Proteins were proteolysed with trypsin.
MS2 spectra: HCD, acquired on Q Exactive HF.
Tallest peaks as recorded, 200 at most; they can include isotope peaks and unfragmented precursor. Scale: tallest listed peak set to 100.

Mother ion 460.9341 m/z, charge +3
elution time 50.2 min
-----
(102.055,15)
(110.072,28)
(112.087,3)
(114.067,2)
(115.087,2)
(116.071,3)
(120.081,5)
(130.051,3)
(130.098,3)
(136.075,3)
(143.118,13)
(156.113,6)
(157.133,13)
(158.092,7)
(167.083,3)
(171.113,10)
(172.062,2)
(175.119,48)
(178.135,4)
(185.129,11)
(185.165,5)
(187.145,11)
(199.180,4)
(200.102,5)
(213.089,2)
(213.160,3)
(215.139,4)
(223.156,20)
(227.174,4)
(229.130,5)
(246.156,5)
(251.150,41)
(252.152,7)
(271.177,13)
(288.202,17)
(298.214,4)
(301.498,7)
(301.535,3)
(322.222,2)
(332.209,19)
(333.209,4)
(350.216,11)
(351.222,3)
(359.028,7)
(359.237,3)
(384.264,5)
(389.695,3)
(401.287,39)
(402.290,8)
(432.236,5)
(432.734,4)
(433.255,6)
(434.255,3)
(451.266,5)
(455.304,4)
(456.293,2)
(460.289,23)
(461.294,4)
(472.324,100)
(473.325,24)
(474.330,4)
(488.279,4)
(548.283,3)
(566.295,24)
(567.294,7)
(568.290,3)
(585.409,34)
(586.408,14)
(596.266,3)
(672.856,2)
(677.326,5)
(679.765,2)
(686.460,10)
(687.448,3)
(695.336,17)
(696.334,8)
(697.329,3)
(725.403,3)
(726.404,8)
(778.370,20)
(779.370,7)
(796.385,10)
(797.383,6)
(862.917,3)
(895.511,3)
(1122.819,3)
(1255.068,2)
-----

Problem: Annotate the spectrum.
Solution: 472.324 -> y4 | 175.119 -> y1 | 251.150 -> b2 | 401.287 -> y3 | 585.409 -> y5 | 110.072 -> imm(H) | 473.325 -> y4 isotope | 566.295 -> b5 | 778.370 -> b7-H2O | 223.156 -> a2 | 332.209 -> b3-H2O | 288.202 -> y2 | 695.336 -> b6 | 102.055 -> imm(E) | 586.408 -> y5 isotope | 157.133 -> internal-LA-CO | 271.177 -> y2-NH3 | 187.145 -> internal-TL-CO | 350.216 -> b3 | 185.129 -> internal-LA | 686.460 -> y6 | 796.385 -> b7 | 402.290 -> y3 isotope | 696.334 -> b6 isotope | 158.092 -> y1-NH3 | 567.294 -> b5 isotope | 779.370 -> b7-H2O isotope | 252.152 -> b2 isotope | 433.255 -> b4-H2O | 797.383 -> b7 isotope | 384.264 -> y3-NH3 | 451.266 -> b4 | 185.165 -> internal-LV-CO | 677.326 -> b6-H2O | 199.180 -> internal-LL-CO | 227.174 -> internal-LL | 474.330 -> y4 2nd isotope | 298.214 -> internal-LAL | 215.139 -> internal-TL | 548.283 -> b5-H2O | 351.222 -> b3 isotope | 389.695 -> b7-H2O^2+ | 434.255 -> b4-H2O isotope | 213.160 -> internal-LV | 112.087 -> imm(R-NH3) | 322.222 -> a3

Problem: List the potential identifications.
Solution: HLVTDETLALLR 0.99